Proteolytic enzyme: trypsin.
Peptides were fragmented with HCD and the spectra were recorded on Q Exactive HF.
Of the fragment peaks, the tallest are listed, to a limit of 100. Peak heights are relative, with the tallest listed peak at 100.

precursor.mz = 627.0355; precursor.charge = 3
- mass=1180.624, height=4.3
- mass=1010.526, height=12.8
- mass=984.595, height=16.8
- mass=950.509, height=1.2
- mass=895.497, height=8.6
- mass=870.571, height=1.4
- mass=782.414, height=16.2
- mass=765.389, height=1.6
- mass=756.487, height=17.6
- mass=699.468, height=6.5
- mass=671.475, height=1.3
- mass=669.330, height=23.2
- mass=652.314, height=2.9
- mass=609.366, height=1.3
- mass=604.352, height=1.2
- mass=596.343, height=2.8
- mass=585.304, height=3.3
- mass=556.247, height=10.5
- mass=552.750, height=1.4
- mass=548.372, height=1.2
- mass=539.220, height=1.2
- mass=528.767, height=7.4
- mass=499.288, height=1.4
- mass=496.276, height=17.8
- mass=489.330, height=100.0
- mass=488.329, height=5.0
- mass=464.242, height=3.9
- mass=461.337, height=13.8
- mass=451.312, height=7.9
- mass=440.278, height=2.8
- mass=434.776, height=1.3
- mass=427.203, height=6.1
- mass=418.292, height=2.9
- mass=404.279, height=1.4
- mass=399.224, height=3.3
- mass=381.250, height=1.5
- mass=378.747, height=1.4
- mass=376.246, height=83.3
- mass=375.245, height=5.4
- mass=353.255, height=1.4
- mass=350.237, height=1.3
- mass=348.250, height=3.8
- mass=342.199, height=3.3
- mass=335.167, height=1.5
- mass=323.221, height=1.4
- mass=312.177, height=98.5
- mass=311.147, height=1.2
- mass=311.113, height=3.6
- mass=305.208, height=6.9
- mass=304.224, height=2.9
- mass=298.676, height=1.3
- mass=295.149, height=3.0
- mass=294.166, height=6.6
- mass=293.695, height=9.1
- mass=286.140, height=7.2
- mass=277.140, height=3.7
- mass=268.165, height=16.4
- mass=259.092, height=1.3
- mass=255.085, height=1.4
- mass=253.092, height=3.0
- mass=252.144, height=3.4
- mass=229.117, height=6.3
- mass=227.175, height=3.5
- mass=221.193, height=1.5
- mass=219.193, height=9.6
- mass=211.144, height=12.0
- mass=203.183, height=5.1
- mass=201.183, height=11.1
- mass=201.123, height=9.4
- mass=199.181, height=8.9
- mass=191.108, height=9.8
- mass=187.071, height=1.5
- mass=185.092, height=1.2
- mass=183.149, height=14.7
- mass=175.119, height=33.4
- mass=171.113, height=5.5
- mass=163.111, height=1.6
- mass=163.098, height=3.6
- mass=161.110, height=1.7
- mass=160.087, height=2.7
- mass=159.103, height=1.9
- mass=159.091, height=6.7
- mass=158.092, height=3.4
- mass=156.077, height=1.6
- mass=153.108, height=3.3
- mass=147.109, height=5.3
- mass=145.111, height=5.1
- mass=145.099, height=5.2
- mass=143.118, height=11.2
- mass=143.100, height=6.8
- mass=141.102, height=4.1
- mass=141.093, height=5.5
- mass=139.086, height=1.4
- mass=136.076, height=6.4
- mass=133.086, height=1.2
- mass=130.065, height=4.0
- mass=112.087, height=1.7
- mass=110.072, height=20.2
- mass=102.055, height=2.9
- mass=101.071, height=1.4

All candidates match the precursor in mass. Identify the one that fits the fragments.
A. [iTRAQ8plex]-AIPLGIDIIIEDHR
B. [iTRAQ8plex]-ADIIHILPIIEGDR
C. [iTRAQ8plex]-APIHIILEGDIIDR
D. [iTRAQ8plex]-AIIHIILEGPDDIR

Answer: A
A count of matched b and y ions gives 15 for A, 4 for B, 2 for C and 3 for D.

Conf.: very high
Ion assignments: 102.055 -> immonium E, 110.072 -> immonium H, 112.087 -> immonium R-NH3, 143.118 -> internal LG-CO, 158.092 -> y(1)-NH3, 171.113 -> internal LG, 175.119 -> y(1), 183.149 -> internal IP-CO, 199.181 -> internal II-CO, 201.123 -> internal ID-CO, 211.144 -> internal IP, 227.175 -> internal II, 229.117 -> internal ID, 253.092 -> internal DH, 268.165 -> internal PLG, 286.140 -> internal GID, 294.166 -> y(2)-H2O, 295.149 -> y(2)-NH3, 312.177 -> y(2), 335.167 -> y(5)++, 342.199 -> internal IDI, 348.250 -> a(1), 376.246 -> b(1), 381.250 -> internal IPLG, 399.224 -> internal LGID, 427.203 -> y(3), 461.337 -> a(2), 489.330 -> b(2), 496.276 -> internal PLGID, 539.220 -> y(4)-NH3, 556.247 -> y(4), 669.330 -> y(5), 671.475 -> a(4), 699.468 -> b(4), 756.487 -> b(5), 765.389 -> y(6)-NH3, 782.414 -> y(6), 895.497 -> y(7), 984.595 -> b(7), 1010.526 -> y(8), 1180.624 -> y(10)